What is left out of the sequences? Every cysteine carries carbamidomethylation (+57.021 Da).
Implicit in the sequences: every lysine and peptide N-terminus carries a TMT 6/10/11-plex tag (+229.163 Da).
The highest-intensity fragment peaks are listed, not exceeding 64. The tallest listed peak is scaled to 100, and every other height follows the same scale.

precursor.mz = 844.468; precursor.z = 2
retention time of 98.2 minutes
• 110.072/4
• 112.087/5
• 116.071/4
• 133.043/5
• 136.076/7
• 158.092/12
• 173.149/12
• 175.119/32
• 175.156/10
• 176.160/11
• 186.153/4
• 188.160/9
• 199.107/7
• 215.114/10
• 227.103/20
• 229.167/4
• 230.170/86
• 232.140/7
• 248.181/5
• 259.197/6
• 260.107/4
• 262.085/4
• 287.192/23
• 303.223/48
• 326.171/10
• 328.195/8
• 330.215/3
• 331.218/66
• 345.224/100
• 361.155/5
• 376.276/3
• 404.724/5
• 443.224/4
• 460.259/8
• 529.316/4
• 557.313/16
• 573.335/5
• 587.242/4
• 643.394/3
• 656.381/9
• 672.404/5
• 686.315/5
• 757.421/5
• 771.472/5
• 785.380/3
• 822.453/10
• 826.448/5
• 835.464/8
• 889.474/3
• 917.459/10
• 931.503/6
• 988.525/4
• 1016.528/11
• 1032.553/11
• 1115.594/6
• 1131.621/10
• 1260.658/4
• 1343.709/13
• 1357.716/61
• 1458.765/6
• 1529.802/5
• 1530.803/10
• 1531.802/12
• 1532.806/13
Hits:
  TPEVTCVVLDLGR [very strong]
Modified residues: only the fixed ones | Elemental formula: C70[13C]4H127N18[15N]O23S | Monoisotopic mass: 1686.9177 Da | Bond coverage: 11 of 12 | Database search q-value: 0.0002 | Order not shown by the fragments: L9-D10
Identified fragments:
112.09	imm. R-NH3
133.04	imm. C(cam)
158.09	y1-NH3
175.12	y1
199.11	int PE-CO
215.11	y2-NH3
227.10	int PE
230.17	tag ion
232.14	y2
260.11	int CV
262.09	int TC
303.22	a1
326.17	int PEV
328.20	y3-NH3
331.22	b1
345.22	y3
361.16	int VTC
443.22	y4-NH3
529.32	a3
557.31	b3
573.34	y5
656.38	b4
672.40	y6
686.32	int PEVTCV
771.47	y7
835.46	precursor-H2O^2+
917.46	b6
931.50	y8
1016.53	b7
1032.55	y9
1115.59	b8
1131.62	y10
1260.66	y11
1343.71	b10
1357.72	y12

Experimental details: Species: Canis lupus familiaris. Recorded for this sample: material: blood plasma. Peptides were produced with trypsin as the protease. MS instrument: Q Exactive Plus.